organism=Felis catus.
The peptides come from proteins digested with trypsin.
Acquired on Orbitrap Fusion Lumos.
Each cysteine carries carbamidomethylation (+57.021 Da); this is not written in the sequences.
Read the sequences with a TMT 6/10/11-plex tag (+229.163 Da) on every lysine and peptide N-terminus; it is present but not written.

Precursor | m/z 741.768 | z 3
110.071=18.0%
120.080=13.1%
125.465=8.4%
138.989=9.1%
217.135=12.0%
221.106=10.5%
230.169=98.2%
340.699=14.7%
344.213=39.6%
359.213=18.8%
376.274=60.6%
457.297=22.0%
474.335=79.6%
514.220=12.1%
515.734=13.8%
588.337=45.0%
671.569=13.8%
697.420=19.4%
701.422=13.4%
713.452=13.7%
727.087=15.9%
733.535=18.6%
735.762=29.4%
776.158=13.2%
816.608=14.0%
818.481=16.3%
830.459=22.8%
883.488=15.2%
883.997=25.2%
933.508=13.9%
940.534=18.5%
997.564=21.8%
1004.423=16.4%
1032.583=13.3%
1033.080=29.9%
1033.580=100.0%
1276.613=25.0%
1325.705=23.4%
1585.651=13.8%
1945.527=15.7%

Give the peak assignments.
y(1): 376.274
y(2): 733.535
y(4) 2+: 474.335
y(8) 2+: 697.420
y(10) 2+: 818.481
y(11) 2+: 883.997
y(12) 2+: 940.534
b(1): 344.213
b(2): 457.297
b(3): 588.337
b(4): 701.422
b(5): 830.459
b(9): 1276.613
p-H2O 3+: 735.762
cleaved tag: 230.169

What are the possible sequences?
NLMIETTEDTIKK
Estimated confidence: near certain, 99%
Next best: none in contention

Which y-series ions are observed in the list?
y1, y2, y4, y8, y10, y11 and y12.